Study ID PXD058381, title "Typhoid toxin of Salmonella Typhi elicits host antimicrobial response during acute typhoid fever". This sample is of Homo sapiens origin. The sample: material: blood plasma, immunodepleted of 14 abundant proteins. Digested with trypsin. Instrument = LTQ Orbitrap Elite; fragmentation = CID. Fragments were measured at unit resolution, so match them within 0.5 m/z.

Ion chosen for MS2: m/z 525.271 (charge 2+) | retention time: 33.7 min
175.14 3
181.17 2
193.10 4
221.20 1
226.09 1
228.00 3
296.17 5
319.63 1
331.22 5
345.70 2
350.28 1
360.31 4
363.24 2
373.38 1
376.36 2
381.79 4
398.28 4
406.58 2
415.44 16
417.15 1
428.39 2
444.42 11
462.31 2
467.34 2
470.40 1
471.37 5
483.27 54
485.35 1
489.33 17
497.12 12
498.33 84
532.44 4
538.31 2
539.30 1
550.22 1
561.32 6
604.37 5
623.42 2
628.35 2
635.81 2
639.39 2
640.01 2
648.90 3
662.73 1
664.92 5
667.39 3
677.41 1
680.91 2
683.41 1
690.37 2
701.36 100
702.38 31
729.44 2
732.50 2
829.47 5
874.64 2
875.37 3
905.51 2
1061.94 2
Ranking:
* GYKPDEGKR, probability 0.99
Modified residues: none; Formula: C45H72N14O15; Share of listed intensity explained: 49%; Bond coverage: 7 of 8; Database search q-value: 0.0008; From protein: Prothrombin (F2, P00734); Neutral mass: 1048.527 Da
Peak assignments:
701.36	y6+
702.38	y6+ isotope
489.33	y4+
415.44	y7++
497.12	y8++
561.32	b5+
829.47	y7+
471.37	y4-H2O+
604.37	y5+
331.22	b3-H2O+
360.31	y3+
193.10	a2+
875.37	b8+
175.14	y1+
690.37	b6+
428.39	b4-H2O+